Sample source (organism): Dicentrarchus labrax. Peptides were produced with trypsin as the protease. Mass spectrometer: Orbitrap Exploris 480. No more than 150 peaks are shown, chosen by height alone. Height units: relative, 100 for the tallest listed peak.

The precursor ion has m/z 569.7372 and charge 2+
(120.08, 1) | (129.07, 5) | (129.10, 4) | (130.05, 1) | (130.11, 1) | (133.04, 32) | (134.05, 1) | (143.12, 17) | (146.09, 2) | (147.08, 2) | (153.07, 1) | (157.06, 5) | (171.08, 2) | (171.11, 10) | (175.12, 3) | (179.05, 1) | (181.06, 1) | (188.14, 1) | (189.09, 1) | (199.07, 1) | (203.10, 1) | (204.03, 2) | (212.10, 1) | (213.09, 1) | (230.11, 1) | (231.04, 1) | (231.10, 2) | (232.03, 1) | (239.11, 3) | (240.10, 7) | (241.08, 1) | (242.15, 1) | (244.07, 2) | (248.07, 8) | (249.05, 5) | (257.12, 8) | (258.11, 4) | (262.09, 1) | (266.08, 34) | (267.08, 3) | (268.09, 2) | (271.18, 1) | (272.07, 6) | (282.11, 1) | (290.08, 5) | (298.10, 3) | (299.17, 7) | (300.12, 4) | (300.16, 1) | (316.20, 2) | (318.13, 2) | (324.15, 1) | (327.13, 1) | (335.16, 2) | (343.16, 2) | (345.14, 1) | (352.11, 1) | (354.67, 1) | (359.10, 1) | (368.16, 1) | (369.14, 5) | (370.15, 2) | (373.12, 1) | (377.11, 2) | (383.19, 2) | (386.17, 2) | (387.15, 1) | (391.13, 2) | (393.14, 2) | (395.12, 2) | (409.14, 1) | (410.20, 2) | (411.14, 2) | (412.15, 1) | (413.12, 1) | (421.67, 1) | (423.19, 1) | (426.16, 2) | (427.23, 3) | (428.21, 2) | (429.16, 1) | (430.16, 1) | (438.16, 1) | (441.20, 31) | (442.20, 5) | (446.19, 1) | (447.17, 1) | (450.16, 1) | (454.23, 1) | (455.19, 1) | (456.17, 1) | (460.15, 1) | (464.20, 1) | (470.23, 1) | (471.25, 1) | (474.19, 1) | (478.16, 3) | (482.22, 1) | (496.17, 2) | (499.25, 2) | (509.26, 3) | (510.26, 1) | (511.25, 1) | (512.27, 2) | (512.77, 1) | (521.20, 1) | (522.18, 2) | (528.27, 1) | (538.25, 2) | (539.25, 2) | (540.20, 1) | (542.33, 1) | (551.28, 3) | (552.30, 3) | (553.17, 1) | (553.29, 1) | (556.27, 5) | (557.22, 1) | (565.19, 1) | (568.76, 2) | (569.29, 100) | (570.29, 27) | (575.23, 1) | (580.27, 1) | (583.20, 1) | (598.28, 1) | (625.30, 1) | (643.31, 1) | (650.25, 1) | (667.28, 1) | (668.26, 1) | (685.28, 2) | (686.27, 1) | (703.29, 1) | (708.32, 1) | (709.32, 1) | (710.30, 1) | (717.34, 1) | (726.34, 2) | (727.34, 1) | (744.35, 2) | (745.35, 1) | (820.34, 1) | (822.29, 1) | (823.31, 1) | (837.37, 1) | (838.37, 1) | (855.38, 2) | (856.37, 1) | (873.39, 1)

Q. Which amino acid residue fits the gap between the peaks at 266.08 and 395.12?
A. Gap of 129.04 observed, consistent with residue mass 129.04 for glutamate (E).

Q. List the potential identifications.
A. GLQQESTEC[Carbamidomethyl]S (0.99)

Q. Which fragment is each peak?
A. imm C(cam) = 133.04, imm C(cam) 13C = 134.05, a(2)+ = 143.12, b(2)+ = 171.11, y(2)-H2O+ = 248.07, y(2)+ = 266.08, y(2)+ 13C = 267.08, a(3)+ = 271.18, b(3)+ = 299.17, int. EST-H2O = 300.12, int. EST = 318.13, int. QES-H2O = 327.13, int. QES = 345.14, int. QQE-H2O = 368.16, int. TEC[Carbamidomethyl]-H2O = 373.12, y(3)-H2O+ = 377.11, int. QQE = 386.17, int. TEC[Carbamidomethyl] = 391.13, y(3)+ = 395.12, b(4)-NH3+ = 410.20, b(4)+ = 427.23, int. QEST = 446.19, int. ESTE = 447.17, y(4)-H2O+ = 478.16, y(4)+ = 496.17, int. LQQE = 499.25, a(5)+ = 528.27, b(5)-H2O+ = 538.25, b(5)-NH3+ = 539.25, b(5)+ = 556.27, y(5)-H2O+ = 565.19, y(5)+ = 583.20, b(6)-H2O+ = 625.30, b(6)+ = 643.31, b(7)-H2O+ = 726.34, b(7)-H2O+ 13C = 727.34, b(7)+ = 744.35, b(7)+ 13C = 745.35, y(7)-H2O+ = 822.29, b(8)-H2O+ = 855.38, b(8)+ = 873.39

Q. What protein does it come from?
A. Complement component C8 beta chain (A0A8P4GIN7), residues 960 to 969; the same sequence is also encoded elsewhere (other genes: 3).

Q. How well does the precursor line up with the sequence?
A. Calculated m/z 569.7377 implies an error of -0.9 ppm.